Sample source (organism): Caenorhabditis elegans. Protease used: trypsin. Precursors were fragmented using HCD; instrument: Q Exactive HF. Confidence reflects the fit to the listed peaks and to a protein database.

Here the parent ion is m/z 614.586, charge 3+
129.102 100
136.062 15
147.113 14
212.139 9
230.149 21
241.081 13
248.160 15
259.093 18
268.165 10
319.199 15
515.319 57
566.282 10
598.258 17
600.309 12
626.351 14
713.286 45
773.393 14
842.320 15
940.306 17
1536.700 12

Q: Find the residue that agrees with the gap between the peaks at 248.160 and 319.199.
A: Observed 71.039, residue mass 71.037, matched to alanine (A).

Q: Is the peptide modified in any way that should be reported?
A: Yes, record phosphorylation on S4.

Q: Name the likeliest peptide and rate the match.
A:
#1 RAAS[Phospho]DDDEEEEPVATK [99%]

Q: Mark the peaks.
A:
m/z 147.113: y1
m/z 248.160: y2
m/z 319.199: y3
m/z 515.319: y5
m/z 773.393: y7
m/z 940.306: b8
m/z 129.102: y1-H2O
m/z 230.149: y2-H2O
m/z 626.351: y6-H2O
m/z 598.258: b6-H3PO4
m/z 713.286: b7-H3PO4
m/z 842.320: b8-H3PO4
m/z 241.081: int(EE-H2O)
m/z 259.093: int(EE)
m/z 268.165: int(PVA)

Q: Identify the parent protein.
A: Chromo domain-containing protein (cec-5, Q19973), residues 223 to 238.

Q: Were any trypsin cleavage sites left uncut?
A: Yes; the enzyme missed 1, after R1.